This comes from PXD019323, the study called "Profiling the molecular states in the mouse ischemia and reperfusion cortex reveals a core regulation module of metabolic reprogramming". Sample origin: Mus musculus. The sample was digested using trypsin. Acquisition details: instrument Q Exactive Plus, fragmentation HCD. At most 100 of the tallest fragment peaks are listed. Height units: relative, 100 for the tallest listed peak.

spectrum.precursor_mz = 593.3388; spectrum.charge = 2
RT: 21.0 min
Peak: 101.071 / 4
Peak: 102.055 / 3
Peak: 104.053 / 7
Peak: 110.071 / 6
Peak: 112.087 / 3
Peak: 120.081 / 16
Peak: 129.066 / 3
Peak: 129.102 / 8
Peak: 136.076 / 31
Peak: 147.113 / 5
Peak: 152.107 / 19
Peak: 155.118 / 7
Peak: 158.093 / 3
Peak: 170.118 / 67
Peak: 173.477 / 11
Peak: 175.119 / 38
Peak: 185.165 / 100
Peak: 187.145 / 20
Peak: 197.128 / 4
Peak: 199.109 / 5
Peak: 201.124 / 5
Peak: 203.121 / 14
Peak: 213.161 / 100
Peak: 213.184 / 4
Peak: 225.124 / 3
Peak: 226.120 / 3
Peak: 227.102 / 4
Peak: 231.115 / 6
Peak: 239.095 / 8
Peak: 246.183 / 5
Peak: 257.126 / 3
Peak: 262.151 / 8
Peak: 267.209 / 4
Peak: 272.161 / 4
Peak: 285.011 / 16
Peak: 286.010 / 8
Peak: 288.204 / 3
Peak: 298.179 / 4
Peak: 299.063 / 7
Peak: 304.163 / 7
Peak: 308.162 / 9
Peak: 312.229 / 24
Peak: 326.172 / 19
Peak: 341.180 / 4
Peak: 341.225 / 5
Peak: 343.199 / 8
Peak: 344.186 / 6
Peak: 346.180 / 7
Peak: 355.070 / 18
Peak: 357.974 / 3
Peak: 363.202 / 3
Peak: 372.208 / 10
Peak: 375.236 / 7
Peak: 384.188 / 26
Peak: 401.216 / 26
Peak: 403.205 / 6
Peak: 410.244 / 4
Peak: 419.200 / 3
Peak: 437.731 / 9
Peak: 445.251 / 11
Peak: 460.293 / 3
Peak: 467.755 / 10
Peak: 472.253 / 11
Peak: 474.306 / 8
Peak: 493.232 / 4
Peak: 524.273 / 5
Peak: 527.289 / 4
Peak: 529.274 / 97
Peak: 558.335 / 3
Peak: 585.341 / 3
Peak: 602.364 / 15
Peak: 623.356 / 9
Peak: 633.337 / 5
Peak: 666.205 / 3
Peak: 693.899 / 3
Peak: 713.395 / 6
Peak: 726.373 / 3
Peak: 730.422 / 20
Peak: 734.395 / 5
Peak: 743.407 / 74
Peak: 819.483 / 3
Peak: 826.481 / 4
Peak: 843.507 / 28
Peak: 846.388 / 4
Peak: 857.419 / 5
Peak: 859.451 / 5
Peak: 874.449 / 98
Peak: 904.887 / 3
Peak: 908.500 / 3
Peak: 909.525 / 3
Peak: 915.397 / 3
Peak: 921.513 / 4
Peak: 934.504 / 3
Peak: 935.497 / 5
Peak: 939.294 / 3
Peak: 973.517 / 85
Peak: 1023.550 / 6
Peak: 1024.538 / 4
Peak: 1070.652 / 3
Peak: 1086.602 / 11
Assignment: VLVMK(+86.04)GAPER
Posterior probability: 90%
PTMs: hydroxyisobutyrylation on K5
Molecular formula: C52H92N14O15S
Theoretical neutral mass: 1184.6587 Da
Precursor error: +3.6 ppm
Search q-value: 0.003
Protein match: Sodium/potassium-transporting ATPase subunit alpha-2 (Atp1a2, Q6PIE5)
Position in protein: 501-510
Measured neutral mass: 1184.663 Da
Residues whose order the peaks leave open: none
Matched peaks: internal-GA-CO (101.07) | imm E (102.06) | imm M (104.05) | imm R-NH3 (112.09) | internal-GA (129.07) | y1-NH3+ (158.09) | y1+ (175.12) | a2+ (185.17) | internal-PE-CO (199.11) | internal-VM-CO (203.12) | b2+ (213.16) | internal-GAP (226.12) | internal-PE (227.10) | internal-VM (231.12) | internal-K(+86.04)G (272.16) | y2+ (304.16) | b3+ (312.23) | internal-K(+86.04)GA (343.20) | internal-MK(+86.04) (346.18) | y6-H2O++ (363.20) | y6++ (372.21) | y3-NH3+ (384.19) | y3+ (401.22) | internal-MK(+86.04)G (403.21) | y7++ (437.73) | internal-VMK(+86.04) (445.25) | y4+ (472.25) | y5+ (529.27) | internal-LVMK(+86.04) (558.34) | y6-NH3+ (726.37) | y6+ (743.41) | y7-NH3+ (857.42) | y7+ (874.45) | y8+ (973.52) | y9+ (1086.60)